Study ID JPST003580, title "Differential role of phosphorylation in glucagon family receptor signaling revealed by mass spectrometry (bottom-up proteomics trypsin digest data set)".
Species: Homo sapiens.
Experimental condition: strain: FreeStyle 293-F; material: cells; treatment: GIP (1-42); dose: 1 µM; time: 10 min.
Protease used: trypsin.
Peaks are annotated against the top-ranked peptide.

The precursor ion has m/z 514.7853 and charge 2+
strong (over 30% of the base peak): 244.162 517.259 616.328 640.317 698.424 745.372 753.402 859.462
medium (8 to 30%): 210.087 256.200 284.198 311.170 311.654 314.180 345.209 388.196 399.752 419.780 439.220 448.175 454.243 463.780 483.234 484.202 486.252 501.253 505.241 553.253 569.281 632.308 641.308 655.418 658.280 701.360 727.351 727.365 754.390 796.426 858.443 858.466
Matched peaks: y(2) (244.162); y(3) (345.209); y(5) (517.259); y(6) (616.328); y(7) (745.372); y(8) (858.466); b(2) (284.198); y(7)-H2O (727.365); a(2) (256.200)
Peptide matches:
1) [+57.0215]-IIEVGDTPK - fair, 80%
2) another sequence or form - speculative, 20%